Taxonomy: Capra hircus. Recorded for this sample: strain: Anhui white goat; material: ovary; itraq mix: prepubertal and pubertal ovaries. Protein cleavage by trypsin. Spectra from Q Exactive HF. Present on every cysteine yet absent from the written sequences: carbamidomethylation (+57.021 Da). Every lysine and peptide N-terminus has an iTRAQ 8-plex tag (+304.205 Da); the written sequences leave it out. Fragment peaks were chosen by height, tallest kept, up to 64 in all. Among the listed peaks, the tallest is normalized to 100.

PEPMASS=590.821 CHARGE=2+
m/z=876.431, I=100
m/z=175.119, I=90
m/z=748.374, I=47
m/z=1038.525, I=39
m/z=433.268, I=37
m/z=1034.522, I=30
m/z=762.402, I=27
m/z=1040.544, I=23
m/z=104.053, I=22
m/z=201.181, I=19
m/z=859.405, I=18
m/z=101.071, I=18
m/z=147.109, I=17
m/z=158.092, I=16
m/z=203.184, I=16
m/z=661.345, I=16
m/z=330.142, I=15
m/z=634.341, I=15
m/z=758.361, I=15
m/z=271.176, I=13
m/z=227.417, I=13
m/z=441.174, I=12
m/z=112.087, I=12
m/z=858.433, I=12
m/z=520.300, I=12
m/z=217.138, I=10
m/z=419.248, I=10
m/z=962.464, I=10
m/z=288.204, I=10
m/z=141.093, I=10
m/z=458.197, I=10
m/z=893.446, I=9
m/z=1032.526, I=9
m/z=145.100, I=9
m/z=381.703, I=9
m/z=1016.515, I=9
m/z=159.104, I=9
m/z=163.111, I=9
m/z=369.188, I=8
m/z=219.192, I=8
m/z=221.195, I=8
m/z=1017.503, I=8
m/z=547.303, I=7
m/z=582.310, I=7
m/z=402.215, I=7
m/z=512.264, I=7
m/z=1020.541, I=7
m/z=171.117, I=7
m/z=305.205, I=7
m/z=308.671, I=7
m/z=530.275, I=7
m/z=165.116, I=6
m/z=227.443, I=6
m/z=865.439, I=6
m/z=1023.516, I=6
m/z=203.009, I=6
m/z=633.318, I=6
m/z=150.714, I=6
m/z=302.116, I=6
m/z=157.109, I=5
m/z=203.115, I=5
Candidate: QSNQMLR (confidence 0.99)
Mods: only the fixed ones
Elemental formula: C41[13C]7H85N16[15N]O15S
Matched intensity: 54%
Bond coverage: 6 of 6
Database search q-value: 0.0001
From protein: NF-kappa-B essential modulator (IKBKG, A0A452FTN5)
Protein positions: 56-62
Protein's organism: Capra hircus
Residues the ladder does not order: none
Annotation: 101.071 (imm(Q)), 104.053 (imm(M)), 112.087 (imm(R-NH3)), 157.109 (y1-H2O), 158.092 (y1-NH3), 175.119 (y1), 271.176 (y2-NH3), 288.204 (y2), 330.142 (SNQ internal), 402.215 (y3-NH3), 419.248 (y3), 433.268 (b1), 520.300 (b2), 530.275 (y4-NH3), 547.303 (y4), 582.310 (precursor-NH3++), 634.341 (b3), 661.345 (y5), 748.374 (y6), 762.402 (b4), 876.431 (b5-NH3), 893.446 (b5)